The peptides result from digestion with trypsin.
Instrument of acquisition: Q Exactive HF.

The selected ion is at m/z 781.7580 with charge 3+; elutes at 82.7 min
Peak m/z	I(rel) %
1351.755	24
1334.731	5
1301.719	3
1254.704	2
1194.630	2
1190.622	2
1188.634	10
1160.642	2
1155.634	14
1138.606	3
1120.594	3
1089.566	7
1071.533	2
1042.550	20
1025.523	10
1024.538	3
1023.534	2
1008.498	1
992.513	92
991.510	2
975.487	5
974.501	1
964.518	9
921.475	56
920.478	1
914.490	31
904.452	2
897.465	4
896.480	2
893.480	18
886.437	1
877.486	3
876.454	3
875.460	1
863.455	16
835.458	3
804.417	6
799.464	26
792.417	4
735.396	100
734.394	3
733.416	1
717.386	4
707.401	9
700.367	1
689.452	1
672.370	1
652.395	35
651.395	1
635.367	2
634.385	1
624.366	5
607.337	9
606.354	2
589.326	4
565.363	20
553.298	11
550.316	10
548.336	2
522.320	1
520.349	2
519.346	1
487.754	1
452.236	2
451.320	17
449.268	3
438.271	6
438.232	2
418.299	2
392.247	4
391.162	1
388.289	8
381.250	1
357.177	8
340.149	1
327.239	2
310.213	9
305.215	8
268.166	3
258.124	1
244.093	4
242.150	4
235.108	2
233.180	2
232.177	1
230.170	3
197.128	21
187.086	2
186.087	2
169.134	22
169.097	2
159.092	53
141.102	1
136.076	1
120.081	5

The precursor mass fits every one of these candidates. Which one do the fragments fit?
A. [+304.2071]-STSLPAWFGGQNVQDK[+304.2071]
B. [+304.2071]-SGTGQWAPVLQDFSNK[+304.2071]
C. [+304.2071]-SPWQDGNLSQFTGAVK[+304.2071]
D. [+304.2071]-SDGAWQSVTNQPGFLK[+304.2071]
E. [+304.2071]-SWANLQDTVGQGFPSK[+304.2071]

Pick B, [+304.2071]-SGTGQWAPVLQDFSNK[+304.2071].

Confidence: very strong
Fragment assignments:
- b5, 735.396
- b7, 992.513
- b6, 921.475
- immonium W, 159.092
- y3, 652.395
- y5, 914.490
- y4, 799.464
- y9, 1351.755
- int PV-28, 169.134
- int PV, 197.128
- y2, 565.363
- y6, 1042.550
- a6, 893.480
- y1, 451.320
- y7, 1155.634
- int PVLQD, 553.298
- b3, 550.316
- b9, 1188.634
- y6-17, 1025.523
- a7, 964.518
- int PVL, 310.213
- a5, 707.401
- b4, 607.337
- cleaved tag, 305.215
- int LQD, 357.177
- b8, 1089.566
- int PVLQ, 438.271
- immonium F, 120.081
- y9-17, 1334.731
- b7-17, 975.487
- int LQ, 242.150
- b1, 392.247
- int QD, 244.093
- b5-18, 717.386
- b4-18, 589.326
- y6-18, 1024.538
- b10, 1301.719
- int APV, 268.166
- y7-17, 1138.606
- b2, 449.268
- y3-17, 635.367
- b6-17, 904.452
- y2-17, 548.336
- y8, 1254.704
- int AP, 169.097
- int GQ, 186.087
- a9, 1160.642
- int FS, 235.108
- y5-18, 896.480
- int AP-28, 141.102
- y3-18, 634.385
- int QDF, 391.162
- int PVLQDF, 700.367
- int WA, 258.124
- int APVL, 381.250
- a3, 522.320
- b7-18, 974.501